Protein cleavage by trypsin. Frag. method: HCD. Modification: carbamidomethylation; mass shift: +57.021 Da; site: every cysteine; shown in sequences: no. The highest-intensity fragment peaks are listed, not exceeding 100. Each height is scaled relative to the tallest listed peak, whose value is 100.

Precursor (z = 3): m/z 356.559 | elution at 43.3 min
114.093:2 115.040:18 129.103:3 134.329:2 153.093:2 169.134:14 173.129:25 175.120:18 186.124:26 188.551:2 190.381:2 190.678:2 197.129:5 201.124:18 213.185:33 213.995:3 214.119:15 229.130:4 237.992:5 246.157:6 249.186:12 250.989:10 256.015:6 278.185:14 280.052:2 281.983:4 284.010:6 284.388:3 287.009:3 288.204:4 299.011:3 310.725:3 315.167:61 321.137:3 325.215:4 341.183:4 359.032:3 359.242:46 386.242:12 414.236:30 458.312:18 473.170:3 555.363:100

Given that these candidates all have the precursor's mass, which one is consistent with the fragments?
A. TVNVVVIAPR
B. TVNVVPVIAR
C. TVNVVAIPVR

TVNVVPVIAR, candidate B.

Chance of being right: 0.99
Annotated peaks:
internal-VP-CO 169.134
a2+ 173.129
y1+ 175.120
internal-VN-CO 186.124
internal-VP 197.129
b2+ 201.124
internal-VN 214.119
y2-NH3+ 229.130
y2+ 246.157
y5++ 278.185
b3+ 315.167
y3+ 359.242
a4+ 386.242
b4+ 414.236
y4+ 458.312
y5+ 555.363